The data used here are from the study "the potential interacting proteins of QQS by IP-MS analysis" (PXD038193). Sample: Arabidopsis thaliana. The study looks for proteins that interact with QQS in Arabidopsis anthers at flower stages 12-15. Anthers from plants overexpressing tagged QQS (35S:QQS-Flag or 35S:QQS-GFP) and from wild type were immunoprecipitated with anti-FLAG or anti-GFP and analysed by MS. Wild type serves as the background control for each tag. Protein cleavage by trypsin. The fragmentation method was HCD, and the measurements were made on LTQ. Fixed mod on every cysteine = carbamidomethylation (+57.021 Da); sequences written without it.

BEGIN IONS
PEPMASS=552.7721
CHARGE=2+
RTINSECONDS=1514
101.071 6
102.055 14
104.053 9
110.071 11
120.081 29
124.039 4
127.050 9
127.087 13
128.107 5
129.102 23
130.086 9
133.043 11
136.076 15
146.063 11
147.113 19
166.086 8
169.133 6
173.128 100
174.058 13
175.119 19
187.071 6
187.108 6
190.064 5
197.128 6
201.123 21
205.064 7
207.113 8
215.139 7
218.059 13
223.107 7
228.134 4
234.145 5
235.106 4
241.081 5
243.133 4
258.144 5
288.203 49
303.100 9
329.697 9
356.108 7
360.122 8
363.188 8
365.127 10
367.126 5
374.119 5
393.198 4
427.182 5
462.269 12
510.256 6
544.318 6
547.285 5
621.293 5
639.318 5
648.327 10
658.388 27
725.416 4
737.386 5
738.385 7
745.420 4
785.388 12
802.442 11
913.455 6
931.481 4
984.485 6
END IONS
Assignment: (ac)-MEGSPVTSVR, probability 99%
Modified residues: acetylation on the N-terminus | Monoisotopic mass: 1103.5281 Da | Precursor error: +1.4 ppm | Backbone bonds with an ion: 6 of 9 | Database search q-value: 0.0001 | Precursor neutral mass: 1103.530 Da
Peak annotations: immonium E (102.06) | immonium M (104.05) | a1 (146.06) | b1 (174.06) | y1 (175.12) | b2 (303.10) | y6^2 (329.70) | b3 (360.12) | y4 (462.27) | y6 (658.39) | y7 (745.42) | y8 (802.44) | y9 (931.48)
Probable co-eluting peptide: CGFVQFSEK/2 at m/z 551.26, with y1 (147.11) | b2 (218.06) | y3 (363.19) | b3 (365.13) | y4 (510.26) | y6 (737.39)